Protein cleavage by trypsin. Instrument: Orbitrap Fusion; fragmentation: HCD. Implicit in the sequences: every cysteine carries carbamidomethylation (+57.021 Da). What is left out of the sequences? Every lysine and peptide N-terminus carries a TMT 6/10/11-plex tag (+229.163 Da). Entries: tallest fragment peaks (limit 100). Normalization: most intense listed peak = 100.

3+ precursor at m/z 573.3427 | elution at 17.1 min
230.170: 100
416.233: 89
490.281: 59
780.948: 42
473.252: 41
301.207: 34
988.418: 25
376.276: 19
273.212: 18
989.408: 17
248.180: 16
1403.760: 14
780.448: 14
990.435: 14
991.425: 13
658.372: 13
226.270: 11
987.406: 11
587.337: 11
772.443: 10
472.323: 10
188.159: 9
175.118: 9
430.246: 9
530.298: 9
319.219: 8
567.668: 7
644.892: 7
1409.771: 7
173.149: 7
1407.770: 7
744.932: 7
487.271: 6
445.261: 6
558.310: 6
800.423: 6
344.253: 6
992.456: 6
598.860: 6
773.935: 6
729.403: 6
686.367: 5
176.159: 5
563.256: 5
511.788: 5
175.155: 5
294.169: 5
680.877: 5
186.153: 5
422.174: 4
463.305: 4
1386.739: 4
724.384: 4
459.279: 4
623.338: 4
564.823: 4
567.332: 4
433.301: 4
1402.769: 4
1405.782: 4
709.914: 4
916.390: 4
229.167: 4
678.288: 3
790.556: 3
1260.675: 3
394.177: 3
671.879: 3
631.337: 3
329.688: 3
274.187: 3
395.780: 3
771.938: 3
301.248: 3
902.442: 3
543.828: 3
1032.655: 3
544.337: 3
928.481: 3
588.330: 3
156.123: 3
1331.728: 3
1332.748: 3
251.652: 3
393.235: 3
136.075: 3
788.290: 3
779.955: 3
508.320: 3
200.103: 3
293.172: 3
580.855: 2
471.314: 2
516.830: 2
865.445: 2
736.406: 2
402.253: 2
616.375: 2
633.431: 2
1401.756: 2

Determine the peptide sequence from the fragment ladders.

Neutral precursor mass: 1717.006 Da, from m/z 573.3427 at charge 3+.

y series | from C-terminus | start H2O + H+ (19.018):
y1 376.276: +357.258 = K(+229.16)
y3 790.556: +414.280 = tentatively G + K(+229.16), order unknown
y5 1032.655: +242.099 = tentatively N + Q, order unknown
From the last y ion to the whole peptide (MH+): 685.36 = a stretch of undetermined residues

b series, N-terminal residue first, counted from a proton (1.007):
b1 301.207: +300.200 = A with the terminal +229.16
b2 430.246: +129.039 = E
b3 487.271: +57.025 = G
b4 558.310: +71.039 = A
b5 686.367: +128.057 = Q
b6 800.423: +114.056 = N
b7 928.481: +128.058 = Q
Subtracting water and the last b ion from MH+: 771.52 = a stretch of undetermined residues

So far the sequence reads AEGAQNQ<414.280>K, with masses in place of the unread parts.

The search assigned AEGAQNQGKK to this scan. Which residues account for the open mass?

- GK[TMT6plex]: calculated 414.279, observed 414.280
The peptide's calculated mass is 1717.009 Da.

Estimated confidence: 99%
Fragment annotation: y1 = 376.276 | y3 = 790.556 | y3++ = 395.780 | y5 = 1032.655 | y5++ = 516.830 | y6++ = 580.855 | y7++ = 616.375 | y8++ = 644.892 | b1 = 301.207 | b2 = 430.246 | b3 = 487.271 | b4 = 558.310 | b5 = 686.367 | b6 = 800.423 | b7 = 928.481 | b9++ = 671.879 | y5-NH3++ = 508.320 | a1 = 273.212 | a2 = 402.253 | a3 = 459.279 | a5 = 658.372 | precursor-H2O+++ = 567.332 | precursor-NH3+++ = 567.668 | whole tag = 230.170